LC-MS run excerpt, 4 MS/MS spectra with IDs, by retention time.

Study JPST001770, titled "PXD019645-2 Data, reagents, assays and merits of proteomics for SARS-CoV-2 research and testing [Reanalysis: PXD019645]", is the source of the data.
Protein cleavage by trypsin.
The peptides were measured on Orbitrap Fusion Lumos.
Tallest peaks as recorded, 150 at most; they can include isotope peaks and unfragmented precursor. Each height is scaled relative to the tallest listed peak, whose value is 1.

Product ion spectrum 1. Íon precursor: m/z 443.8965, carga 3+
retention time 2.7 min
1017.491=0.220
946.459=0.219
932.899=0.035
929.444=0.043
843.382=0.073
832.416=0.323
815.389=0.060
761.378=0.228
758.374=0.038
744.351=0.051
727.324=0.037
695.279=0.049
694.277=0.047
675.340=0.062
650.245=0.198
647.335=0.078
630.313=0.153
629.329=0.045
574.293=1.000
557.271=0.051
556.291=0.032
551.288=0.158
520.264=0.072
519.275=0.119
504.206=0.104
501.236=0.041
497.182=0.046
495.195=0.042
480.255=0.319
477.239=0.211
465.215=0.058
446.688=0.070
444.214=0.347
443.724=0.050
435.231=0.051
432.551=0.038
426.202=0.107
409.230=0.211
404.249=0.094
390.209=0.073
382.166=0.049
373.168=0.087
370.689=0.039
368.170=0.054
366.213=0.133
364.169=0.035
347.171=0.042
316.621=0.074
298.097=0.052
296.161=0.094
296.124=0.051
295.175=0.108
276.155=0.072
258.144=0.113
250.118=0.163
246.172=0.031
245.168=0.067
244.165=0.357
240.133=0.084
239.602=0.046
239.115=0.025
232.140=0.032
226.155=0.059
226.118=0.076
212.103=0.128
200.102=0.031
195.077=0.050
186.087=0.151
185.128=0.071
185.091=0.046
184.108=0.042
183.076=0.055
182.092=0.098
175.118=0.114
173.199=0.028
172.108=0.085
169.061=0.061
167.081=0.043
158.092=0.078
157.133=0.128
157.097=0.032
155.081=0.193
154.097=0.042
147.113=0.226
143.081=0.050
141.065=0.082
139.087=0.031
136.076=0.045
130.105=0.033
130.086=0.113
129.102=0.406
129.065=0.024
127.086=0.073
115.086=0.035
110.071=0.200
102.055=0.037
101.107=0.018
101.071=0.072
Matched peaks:
101.071  a1
101.107  Imm-K
102.055  Imm-E
129.102  y1-H2O
130.086  y1-NH3
130.105  y1-H2O M+1
147.113  y1
172.108  a2
182.092  b2-H2O
183.076  b2-NH3
200.102  b2
258.144  y2-H2O
276.155  y2
295.175  b3-H2O
296.161  b3-NH3
366.213  b4-H2O
373.168  int. DKE
404.249  y3
465.215  y8-NH3++
480.255  b5-H2O
519.275  y4
551.288  b6-H2O
629.329  y5-H2O
630.313  y5-NH3
647.335  y5
744.351  y6-NH3
761.378  y6
815.389  y7-NH3
832.416  y7
946.459  y8
1017.491  y9
ID: QALANANQDKEK (99%)
Mods: none
Calculated mass: 1328.6684 Da
Mass error: -0.6 ppm
Share of listed intensity explained: 39%
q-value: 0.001

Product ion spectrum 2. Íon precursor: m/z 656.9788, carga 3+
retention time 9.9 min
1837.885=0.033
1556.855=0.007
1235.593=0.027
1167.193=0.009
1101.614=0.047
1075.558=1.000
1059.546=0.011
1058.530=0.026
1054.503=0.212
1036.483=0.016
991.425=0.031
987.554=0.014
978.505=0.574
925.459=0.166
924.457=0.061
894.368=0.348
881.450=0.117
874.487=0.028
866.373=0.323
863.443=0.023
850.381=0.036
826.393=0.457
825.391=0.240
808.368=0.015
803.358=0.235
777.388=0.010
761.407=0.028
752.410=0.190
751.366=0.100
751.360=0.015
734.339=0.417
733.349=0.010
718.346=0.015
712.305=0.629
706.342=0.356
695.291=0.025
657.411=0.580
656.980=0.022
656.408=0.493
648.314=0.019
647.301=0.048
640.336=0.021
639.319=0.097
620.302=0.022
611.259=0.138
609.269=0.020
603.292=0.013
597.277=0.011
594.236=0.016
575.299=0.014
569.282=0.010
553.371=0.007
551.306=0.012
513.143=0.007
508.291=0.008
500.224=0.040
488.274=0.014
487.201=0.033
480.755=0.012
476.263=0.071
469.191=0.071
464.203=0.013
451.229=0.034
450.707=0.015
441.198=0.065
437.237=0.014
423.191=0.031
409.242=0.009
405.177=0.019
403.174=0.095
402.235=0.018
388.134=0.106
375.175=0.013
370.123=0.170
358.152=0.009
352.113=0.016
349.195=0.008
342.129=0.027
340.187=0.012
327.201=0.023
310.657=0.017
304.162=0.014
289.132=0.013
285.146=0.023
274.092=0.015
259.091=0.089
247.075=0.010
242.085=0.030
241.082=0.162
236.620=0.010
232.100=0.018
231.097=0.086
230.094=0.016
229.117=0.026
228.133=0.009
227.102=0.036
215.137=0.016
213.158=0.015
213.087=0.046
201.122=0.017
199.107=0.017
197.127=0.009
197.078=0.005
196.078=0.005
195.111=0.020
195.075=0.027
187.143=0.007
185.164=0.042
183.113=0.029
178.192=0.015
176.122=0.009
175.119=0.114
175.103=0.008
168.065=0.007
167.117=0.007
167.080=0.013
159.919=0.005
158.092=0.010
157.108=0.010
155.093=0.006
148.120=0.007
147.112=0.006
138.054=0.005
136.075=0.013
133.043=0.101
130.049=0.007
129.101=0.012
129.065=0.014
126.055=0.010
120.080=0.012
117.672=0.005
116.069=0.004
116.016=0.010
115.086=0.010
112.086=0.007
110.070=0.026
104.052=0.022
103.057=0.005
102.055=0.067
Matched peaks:
102.055  Imm-E
103.057  Imm-E M+1
104.052  Imm-M
110.070  Imm-H
112.086  Imm-R-NH3
133.043  Imm-C(cam)
136.075  Imm-Y
157.108  y1-H2O
158.092  y1-NH3
167.117  int. PP-CO
175.119  y1
176.122  y1 M+1
195.111  int. PP
199.107  int. PE-CO
227.102  int. PE
247.075  b2
289.132  y2-NH3
340.187  int. PEL
375.175  a3
403.174  b3
437.237  int. PPEL
476.263  y4
480.755  y8-H2O++
487.201  b8-H2O++
488.274  int. RPPH
500.224  b4
569.282  a5
597.277  b5
609.269  b10++
639.319  y5
656.980  prec+++
706.342  a6
734.339  b6
752.410  y6
863.443  y7-H2O
866.373  a7
881.450  y7
894.368  b7
978.505  y8
991.425  b8
1058.530  y9-NH3
1075.558  y9
1235.593  y10
1837.885  y15
ID: MDRPPHC[+57.0215]PPELYGLMR (99%)
Mods: carbamidomethylation on C7
Calculated mass: 1967.9168 Da
Mass error: -1.1 ppm
Share of listed intensity explained: 45%
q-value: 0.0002

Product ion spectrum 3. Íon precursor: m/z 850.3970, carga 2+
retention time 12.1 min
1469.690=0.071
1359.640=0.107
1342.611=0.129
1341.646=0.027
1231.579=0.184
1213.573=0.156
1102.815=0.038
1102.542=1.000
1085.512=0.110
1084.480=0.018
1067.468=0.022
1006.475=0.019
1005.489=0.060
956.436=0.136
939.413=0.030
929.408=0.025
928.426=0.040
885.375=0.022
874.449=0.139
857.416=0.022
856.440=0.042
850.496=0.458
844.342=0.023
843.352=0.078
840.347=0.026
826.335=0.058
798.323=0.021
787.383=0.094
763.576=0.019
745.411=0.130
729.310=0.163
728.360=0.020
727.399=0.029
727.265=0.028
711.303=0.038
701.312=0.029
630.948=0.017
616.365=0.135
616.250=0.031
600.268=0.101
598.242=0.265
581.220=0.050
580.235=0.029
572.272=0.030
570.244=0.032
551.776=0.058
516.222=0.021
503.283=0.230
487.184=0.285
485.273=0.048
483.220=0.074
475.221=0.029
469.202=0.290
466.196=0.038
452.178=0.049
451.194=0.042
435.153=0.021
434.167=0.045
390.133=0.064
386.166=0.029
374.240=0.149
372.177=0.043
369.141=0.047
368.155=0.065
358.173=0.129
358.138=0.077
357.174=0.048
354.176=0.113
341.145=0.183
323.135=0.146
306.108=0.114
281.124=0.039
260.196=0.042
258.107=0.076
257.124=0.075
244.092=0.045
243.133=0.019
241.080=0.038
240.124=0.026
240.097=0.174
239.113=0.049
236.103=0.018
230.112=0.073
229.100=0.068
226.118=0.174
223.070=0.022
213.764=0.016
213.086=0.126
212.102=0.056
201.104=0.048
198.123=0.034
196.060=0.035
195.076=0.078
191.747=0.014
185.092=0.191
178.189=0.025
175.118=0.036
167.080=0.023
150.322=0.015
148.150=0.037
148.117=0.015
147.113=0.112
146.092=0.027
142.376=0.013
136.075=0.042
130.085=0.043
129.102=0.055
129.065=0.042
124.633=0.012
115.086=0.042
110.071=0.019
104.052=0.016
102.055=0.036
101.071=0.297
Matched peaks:
101.071  Imm-Q
102.055  Imm-E
104.052  Imm-M
129.102  y1-H2O
130.085  y1-NH3
147.113  y1
148.117  y1 M+1
185.092  a2
195.076  b2-H2O
198.123  int. PQ-CO
201.104  int. PM-CO
213.086  b2
226.118  int. PQ
229.100  int. PM
230.112  int. QE-CO
240.097  int. QE-H2O
243.133  int. EI
244.092  int. EN
257.124  int. QQ
258.107  int. QE
260.196  y2
323.135  b3-H2O
341.145  b3
354.176  int. PQQ
357.174  int. IEN
368.155  int. QQE-H2O
372.177  int. EEI
374.240  y3
386.166  int. QQE
390.133  int. MEE
451.194  b4-H2O
452.178  b4-NH3
469.202  b4
483.220  int. PQQE
485.273  y4-H2O
487.184  int. EPME
503.283  y4
551.776  y9++
580.235  b5-H2O
581.220  b5-NH3
598.242  b5
600.268  int. PMEEI
616.365  y5
727.399  y6-H2O
729.310  int. PMEEIE
745.411  y6
826.335  b7
856.440  y7-H2O
857.416  y7-NH3
874.449  y7
1005.489  y8
1085.512  y9-NH3
1102.542  y9
1213.573  y10-H2O
1231.579  y10
1341.646  y11-H2O
1342.611  y11-NH3
1359.640  y11
1469.690  y12-H2O
ID: DPQQEPMEEIENLK (99%)
Mods: none
Calculated mass: 1698.7771 Da
Mass error: +1.4 ppm
Share of listed intensity explained: 73%
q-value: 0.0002

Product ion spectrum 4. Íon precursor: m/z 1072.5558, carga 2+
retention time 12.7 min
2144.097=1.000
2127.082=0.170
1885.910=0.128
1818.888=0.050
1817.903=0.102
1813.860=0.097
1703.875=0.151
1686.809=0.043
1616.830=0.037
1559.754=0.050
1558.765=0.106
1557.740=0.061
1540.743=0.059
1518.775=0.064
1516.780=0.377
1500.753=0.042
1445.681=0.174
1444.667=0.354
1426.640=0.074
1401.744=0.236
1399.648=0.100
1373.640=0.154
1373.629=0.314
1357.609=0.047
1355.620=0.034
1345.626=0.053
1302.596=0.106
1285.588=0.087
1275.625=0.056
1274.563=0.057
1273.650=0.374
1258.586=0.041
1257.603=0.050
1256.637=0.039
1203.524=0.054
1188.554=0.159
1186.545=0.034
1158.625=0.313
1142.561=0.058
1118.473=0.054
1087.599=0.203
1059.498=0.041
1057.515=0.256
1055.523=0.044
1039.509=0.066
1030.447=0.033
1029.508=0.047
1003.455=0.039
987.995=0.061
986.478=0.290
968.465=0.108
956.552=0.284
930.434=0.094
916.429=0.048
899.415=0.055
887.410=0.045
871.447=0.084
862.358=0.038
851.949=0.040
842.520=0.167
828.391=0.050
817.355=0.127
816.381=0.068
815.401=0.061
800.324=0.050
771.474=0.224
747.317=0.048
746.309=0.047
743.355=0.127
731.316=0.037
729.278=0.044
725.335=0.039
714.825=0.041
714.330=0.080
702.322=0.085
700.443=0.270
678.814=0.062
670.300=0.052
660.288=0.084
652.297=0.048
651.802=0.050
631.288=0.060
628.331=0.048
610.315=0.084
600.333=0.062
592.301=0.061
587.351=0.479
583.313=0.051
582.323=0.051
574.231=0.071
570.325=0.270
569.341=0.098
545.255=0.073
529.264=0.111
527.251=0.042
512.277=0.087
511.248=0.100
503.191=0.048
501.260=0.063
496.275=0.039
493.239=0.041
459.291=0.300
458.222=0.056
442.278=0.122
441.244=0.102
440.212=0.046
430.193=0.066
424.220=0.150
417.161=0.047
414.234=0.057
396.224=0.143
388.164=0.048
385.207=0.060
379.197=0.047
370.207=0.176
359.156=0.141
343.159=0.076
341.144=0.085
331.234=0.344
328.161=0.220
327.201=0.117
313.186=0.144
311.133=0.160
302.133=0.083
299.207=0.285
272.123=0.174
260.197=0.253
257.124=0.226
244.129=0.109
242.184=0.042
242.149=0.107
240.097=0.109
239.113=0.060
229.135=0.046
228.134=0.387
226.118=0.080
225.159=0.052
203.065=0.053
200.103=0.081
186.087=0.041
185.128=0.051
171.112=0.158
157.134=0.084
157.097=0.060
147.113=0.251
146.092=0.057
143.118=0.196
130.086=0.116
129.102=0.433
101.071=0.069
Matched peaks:
101.071  Imm-Q
129.102  y1-H2O
130.086  y1-NH3
143.118  a2
147.113  y1
157.097  int. GV
157.134  int. AI-CO
171.112  b2
185.128  int. AI
186.087  int. NA
200.103  int. QA
203.065  int. DS
228.134  b3
229.135  b3 M+1
242.149  int. IQ
242.184  y2-H2O
244.129  int. DK
257.124  int. QQ
260.197  y2
272.123  int. GVD
299.207  a4
302.133  int. VDS
313.186  int. AIQ
327.201  b4
328.161  int. QQA
331.234  y3
359.156  int. DKD
370.207  int. IQQ
385.207  int. LGVD
388.164  int. AMNA
417.161  int. DSVD
424.220  b5-H2O
430.193  int. DKDA
441.244  int. AIQQ
458.222  int. VDKD
459.291  y4
511.248  b6-H2O
529.264  b6
570.325  y5-NH3
587.351  y5
600.333  a7
610.315  b7-H2O
628.331  b7
651.802  b13++
678.814  b14-NH3++
700.443  y6
714.330  b15-NH3++
714.825  b15-NH3++ M+1
725.335  b8-H2O
743.355  b8
771.474  y7
842.520  y8
851.949  y16++
871.447  b9
956.552  y9
968.465  b10-H2O
986.478  b10
1039.509  b11-H2O
1057.515  b11
1087.599  y10
1158.625  y11
1188.554  b12
1256.637  y12-NH3
1273.650  y12
1285.588  b13-NH3
1302.596  b13
1355.620  b14-H2O
1373.640  b14
1401.744  y13
1426.640  b15-H2O
1444.667  b15
1445.681  b15 M+1
1516.780  y14
1540.743  b16-NH3
1557.740  b16
1813.860  b18
1817.903  y17
2144.097  prec
ID: GLGVDSVDKDAMNAAIQQAIK (99%)
Mods: none
Calculated mass: 2143.0943 Da
Mass error: +1.3 ppm
Share of listed intensity explained: 72%
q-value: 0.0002